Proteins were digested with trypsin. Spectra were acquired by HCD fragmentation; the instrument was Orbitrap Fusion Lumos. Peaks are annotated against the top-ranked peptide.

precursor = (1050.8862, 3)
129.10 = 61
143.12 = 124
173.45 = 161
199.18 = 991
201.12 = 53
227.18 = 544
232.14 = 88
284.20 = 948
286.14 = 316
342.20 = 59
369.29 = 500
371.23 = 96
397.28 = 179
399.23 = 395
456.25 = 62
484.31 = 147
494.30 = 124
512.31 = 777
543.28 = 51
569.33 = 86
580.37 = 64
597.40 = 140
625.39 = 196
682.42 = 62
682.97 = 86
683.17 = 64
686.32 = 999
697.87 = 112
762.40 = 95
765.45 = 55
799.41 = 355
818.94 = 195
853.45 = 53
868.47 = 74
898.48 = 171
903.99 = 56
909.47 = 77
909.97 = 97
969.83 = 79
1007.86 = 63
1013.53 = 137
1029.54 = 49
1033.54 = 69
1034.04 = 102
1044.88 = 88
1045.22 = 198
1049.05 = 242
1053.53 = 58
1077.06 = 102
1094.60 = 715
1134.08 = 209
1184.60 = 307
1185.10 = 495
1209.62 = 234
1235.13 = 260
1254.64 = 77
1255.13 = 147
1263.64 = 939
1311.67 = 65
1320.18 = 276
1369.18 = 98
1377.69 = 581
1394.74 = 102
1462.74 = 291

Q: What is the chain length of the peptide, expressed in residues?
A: Length: 30 residues.

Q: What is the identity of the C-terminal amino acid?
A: Arginine, symbol R.

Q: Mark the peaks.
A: 686.32 is y6+ | 199.18 is a2+ | 284.20 is b3+ | 1263.64 is y24++ | 512.31 is b5+ | 1094.60 is y10+ | 1377.69 is y26++ | 227.18 is b2+ | 369.29 is a4+ | 1185.10 is y22++ iso1 | 399.23 is internal IGID | 799.41 is y7+ | 286.14 is internal GID | 1184.60 is y22++ | 1462.74 is y28++ | 1320.18 is y25++ | 1235.13 is y23++ | 1209.62 is y11+ | 1134.08 is y21++ | 1045.22 is prec-NH3+++ | 625.39 is b6+ | 818.94 is y15++ | 397.28 is b4+ | 898.48 is y8+ | 484.31 is a5+ | 1255.13 is y24-NH3++ | 597.40 is a6+ | 494.30 is b5-H2O+ | 697.87 is y13++ | 1077.06 is y20++ | 1034.04 is y19++ iso1 | 1394.74 is y13+ | 1369.18 is y26-NH3++ | 762.40 is y14++ | 1044.88 is prec-H2O+++ | 232.14 is y2+ | 1254.64 is y24-H2O++ | 868.47 is y16++ | 1033.54 is y19++ | 1311.67 is y25-NH3++ | 682.42 is b7+ | 342.20 is internal IDL | 903.99 is y17++ | 765.45 is b8-H2O+

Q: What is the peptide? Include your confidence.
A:
- IIGIDLGTTNSC[+57.0215]VAVLEGKDPVVIPNNEGR (99%)